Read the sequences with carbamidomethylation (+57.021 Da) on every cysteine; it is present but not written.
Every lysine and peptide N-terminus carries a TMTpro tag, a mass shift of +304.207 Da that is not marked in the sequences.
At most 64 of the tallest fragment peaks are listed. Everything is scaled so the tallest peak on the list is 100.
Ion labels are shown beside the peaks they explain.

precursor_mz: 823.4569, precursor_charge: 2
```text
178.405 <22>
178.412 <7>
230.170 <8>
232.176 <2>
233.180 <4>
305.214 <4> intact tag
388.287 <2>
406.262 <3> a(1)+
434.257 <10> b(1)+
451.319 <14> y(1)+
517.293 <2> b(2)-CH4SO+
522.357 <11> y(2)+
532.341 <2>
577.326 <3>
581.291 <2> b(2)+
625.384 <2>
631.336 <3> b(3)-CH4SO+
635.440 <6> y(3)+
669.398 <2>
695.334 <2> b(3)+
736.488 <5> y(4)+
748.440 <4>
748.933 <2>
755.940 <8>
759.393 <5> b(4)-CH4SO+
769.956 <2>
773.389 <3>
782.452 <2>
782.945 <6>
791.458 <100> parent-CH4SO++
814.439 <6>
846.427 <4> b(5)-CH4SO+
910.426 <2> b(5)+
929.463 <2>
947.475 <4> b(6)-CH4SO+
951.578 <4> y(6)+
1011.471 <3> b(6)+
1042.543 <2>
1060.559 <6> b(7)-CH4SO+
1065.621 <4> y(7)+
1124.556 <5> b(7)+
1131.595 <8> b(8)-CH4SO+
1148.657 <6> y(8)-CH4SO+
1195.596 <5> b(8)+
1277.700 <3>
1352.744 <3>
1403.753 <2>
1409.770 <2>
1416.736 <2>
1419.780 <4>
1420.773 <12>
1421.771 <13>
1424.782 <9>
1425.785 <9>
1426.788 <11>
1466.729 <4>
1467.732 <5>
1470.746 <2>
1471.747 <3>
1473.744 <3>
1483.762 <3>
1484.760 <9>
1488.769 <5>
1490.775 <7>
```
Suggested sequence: EM[+15.9949]NQSTLAK
Estimated probability: 99%
Modifications: oxidation on M2
Formula: C57[13C]14H122N14[15N]4O23S
Monoisotopic mass: 1644.9002 Da
Explained intensity: 52%
Bonds covered: 7 of 8
Protein's organism: Homo sapiens
Residues whose order the peaks leave open: Q4-S5

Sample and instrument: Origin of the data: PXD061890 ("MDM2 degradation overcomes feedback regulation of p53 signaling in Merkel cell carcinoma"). The sample comes from Homo sapiens. Enzyme: trypsin. MS instrument: Orbitrap Fusion Lumos | fragmentation: HCD.